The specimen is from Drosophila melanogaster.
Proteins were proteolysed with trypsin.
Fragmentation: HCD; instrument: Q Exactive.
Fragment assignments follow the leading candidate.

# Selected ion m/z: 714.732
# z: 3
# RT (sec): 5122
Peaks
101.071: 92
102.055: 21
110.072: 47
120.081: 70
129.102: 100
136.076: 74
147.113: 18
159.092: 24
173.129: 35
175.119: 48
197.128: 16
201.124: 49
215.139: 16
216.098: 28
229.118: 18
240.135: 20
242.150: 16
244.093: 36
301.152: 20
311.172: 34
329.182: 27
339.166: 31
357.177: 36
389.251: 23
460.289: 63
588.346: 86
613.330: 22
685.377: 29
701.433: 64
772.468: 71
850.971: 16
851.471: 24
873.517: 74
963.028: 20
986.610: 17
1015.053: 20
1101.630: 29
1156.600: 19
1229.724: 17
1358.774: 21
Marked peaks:
- 101.071: imm. Q
- 588.346: y5
- 873.517: y8
- 772.468: y7
- 701.433: y6
- 460.289: y4
- 201.124: b2
- 175.119: y1
- 357.177: int(QLD)
- 244.093: int(DQ)
- 173.129: a2
- 311.172: b3-H2O
- 1101.630: y10
- 216.098: int(SQ)
- 329.182: b3
- 851.471: y15++ isotope
- 389.251: y3
- 1358.774: y12
- 102.055: imm. E
- 301.152: int(QAT)
- 963.028: y17-NH3++
- 1015.053: y18++
- 229.118: int(LD)
- 1229.724: y11
- 986.610: y9
- 850.971: y15++
- 242.150: int(QL)
- 215.139: int(LT)
- 197.128: int(LT-H2O)
Best candidate: LSQLDQVEKDLTALQATIR (99%)
Molecular formula: C92H160N26O32 | Cleavages seen: 15 of 18 | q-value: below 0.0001 | From protein: ATP synthase subunit O, mitochondrial (ATPsynO, Q24439) | Protein positions: 47-65 | Protein's organism: Drosophila melanogaster